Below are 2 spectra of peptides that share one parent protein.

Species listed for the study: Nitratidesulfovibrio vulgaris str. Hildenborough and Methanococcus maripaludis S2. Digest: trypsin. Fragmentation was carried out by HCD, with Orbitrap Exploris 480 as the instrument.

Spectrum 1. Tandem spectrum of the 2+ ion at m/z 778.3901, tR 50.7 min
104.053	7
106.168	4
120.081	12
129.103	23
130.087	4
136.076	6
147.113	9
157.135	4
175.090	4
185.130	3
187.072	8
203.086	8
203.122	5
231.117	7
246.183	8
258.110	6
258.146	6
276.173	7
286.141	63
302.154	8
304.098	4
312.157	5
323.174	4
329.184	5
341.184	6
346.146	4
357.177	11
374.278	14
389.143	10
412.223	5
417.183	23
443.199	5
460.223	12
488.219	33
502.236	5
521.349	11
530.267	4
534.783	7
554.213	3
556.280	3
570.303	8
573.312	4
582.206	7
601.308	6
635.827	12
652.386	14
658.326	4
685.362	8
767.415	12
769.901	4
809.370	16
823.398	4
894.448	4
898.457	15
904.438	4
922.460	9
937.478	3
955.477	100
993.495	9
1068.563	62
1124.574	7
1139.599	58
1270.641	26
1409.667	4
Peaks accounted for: y1 = 147.113; y2 = 246.183; y3 = 374.278; y4 = 521.349; y5 = 652.386; y6 = 767.415; y7 = 898.457; y8 = 955.477; y9 = 1068.563; y9²⁺ = 534.783; y10 = 1139.599; y10²⁺ = 570.303; y11 = 1270.641; y11²⁺ = 635.827; y12²⁺ = 685.362; b2 = 187.072; b3 = 286.141; b4 = 417.183; b5 = 488.219; b6 = 601.308; b7 = 658.326; b13 = 1409.667; y1-H2O = 129.103; y1-NH3 = 130.087; a3 = 258.146; a5 = 460.223; a6 = 573.312; internal AL-CO = 157.135; internal MA-CO = 175.090; internal AL = 185.130; internal MA = 203.086; internal VM-CO = 203.122; internal VM = 231.117; internal FK = 276.173; internal VMA = 302.154; internal GMD = 304.098; internal DVM = 346.146; M immonium = 104.053; F immonium = 120.081
Top hit: ADVMALGMDMFKVK (prob. 99%)

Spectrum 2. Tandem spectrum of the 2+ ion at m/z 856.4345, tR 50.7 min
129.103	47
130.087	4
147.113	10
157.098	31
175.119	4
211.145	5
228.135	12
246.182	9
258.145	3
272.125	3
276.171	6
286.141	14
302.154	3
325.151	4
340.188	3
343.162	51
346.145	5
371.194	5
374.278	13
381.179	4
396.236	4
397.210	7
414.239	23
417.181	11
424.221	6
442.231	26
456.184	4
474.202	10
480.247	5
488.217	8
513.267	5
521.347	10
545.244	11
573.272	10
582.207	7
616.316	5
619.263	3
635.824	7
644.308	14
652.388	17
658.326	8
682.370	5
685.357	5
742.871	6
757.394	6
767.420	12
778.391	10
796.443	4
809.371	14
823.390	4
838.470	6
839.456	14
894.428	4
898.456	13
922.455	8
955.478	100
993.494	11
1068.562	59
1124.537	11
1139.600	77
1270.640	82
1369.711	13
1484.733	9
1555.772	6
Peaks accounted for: y1 = 147.113; y2 = 246.182; y3 = 374.278; y4 = 521.347; y5 = 652.388; y6 = 767.420; y7 = 898.456; y8 = 955.478; y9 = 1068.562; y10 = 1139.600; y11 = 1270.640; y11²⁺ = 635.824; y12 = 1369.711; y12²⁺ = 685.357; y13 = 1484.733; y13²⁺ = 742.871; y14 = 1555.772; y14²⁺ = 778.391; b2 = 157.098; b3 = 228.135; b4 = 343.162; b5 = 442.231; b6 = 573.272; b7 = 644.308; b8 = 757.394; y1-NH3 = 130.087; b4-H2O = 325.151; b5-H2O = 424.221; a2 = 129.103; a5 = 414.239; a7 = 616.316; internal FK = 276.171; internal VAD = 286.141; internal VMA = 302.154; internal DVM = 346.145; internal ADVM = 417.181
Top hit: GVADVMALGMDMFKVK (prob. 99%)

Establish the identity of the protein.
inorganic diphosphatase (ppaC, Q72BJ9, Nitratidesulfovibrio vulgaris).

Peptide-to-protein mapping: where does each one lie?
GVADVMALGMDMFKVK (171-186), ADVMALGMDMFKVK (173-186).

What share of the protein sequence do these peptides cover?
Out of 306 residues, 16; that is 5%.